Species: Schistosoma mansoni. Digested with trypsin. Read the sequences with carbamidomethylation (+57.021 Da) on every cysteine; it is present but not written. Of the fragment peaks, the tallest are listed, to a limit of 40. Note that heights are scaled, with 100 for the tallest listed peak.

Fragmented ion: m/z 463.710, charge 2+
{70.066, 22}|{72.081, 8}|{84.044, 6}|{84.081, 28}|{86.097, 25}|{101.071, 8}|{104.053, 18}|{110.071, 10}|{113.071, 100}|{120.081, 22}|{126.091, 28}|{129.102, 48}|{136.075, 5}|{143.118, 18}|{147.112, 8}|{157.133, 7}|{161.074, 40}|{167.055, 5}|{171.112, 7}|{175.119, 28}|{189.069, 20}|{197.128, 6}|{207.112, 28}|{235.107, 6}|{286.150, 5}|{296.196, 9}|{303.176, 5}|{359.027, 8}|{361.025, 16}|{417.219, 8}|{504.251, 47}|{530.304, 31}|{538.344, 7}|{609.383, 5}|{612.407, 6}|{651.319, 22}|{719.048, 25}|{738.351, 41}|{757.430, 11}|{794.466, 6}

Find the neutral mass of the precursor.
925.405 Da, found by subtracting 1.00728 from the m/z and multiplying the difference by 2.

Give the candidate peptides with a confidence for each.
GMSFSNQR (prob. 0.99)

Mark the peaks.
504.251: y4
738.351: y6
161.074: a2
175.119: y1
651.319: y5
120.081: imm(F)
189.069: b2
104.053: imm(M)
101.071: imm(Q)
417.219: y3
84.044: imm(Q-NH3)
286.150: y2-NH3
303.176: y2

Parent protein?
Calponin (A0A3Q0KL35), residues 229 to 236.

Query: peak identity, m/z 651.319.
The peak at m/z 651.319 comes from y5, that is, the last 5 residues (FSNQR), charge 1+.

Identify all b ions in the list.
b2.